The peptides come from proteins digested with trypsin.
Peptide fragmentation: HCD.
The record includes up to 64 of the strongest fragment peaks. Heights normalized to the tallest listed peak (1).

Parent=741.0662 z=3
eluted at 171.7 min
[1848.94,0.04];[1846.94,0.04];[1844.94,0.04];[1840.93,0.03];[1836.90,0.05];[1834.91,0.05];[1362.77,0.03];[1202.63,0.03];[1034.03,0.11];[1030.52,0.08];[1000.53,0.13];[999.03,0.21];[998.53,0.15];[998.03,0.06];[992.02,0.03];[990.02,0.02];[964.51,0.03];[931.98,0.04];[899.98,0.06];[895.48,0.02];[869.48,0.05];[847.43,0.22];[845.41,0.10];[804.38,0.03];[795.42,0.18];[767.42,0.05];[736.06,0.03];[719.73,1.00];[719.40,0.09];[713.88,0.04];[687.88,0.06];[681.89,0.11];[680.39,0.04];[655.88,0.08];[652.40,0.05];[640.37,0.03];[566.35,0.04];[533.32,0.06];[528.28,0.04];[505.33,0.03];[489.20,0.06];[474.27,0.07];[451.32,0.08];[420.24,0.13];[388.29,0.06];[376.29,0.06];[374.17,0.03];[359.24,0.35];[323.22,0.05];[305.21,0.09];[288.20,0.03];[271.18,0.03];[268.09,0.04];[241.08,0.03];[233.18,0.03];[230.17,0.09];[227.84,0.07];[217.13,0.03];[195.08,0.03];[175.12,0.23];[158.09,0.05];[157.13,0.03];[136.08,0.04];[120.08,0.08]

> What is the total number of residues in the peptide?
Residues: 13.

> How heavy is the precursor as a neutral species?
M = (m/z − 1.00728) × 3 = 2220.177 Da.

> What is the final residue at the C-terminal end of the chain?
R, arginine.

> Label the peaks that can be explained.
120.08 immonium F; 158.09 y1-17; 175.12 y1; 271.18 y2-17; 288.20 y2; 305.21 cleaved tag; 359.24 y3; 374.17 internal-PFE; 420.24 b1; 474.27 y4; 489.20 internal-PFED; 505.33 a2; 533.32 b2; 640.37 y8^2+; 652.40 a3; 680.39 b3; 681.89 y9-64^2+; 687.88 b6^2+; 713.88 y9^2+; 719.73 precursor-64^3+; 767.42 a4; 795.42 b4; 847.43 y7; 931.98 b10^2+; 1362.77 y9-64; 1844.94 b10-18

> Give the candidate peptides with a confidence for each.
(tmtpro)-DLFDM(ox)K(tmtpro)PFEDALR (high, 99%)

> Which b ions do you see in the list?
b1, b2, b3, b4, b6 and b10.

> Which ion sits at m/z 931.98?
That's b10^2+ at m/z 931.98, in other words the first 10 residues (DLFDMKPFED), charge 2+.

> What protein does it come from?
SHC-transforming protein 1 (SHC1, P29353), residues 457 to 469.